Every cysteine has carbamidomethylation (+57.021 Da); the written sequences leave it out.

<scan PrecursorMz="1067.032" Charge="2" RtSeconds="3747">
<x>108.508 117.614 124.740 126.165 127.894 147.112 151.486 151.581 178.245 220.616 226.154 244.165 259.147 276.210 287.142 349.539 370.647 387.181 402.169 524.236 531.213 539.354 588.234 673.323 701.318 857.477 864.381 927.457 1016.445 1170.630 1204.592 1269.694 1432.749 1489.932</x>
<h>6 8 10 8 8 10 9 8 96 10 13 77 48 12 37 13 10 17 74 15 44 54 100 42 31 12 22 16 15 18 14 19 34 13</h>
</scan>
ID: (+42.01)-MLDEGIYVTGFYYPVVPK (confidence 90%)
PTMs: acetylation on the N-terminus
Share of listed intensity explained: 67%
Backbone bonds with an ion: 10 of 17
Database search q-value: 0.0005
Species: Prevotella intermedia
Observed mass: 2132.049 Da
Explained peaks: y1 (147.112), y2 (244.165), y5 (539.354), y10 (1170.630), y11 (1269.694), y12 (1432.749), b2 (287.142), b3 (402.169), b4 (531.213), b5 (588.234), b6 (701.318), b7 (864.381), y2-H2O (226.154), a2 (259.147), a6 (673.323)

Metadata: Sample species: Prevotella intermedia ATCC 25611 = DSM 20706. Experimental condition: strain: ATCC 25611. Digestion protease: trypsin. These spectra were measured on Orbitrap Fusion Lumos.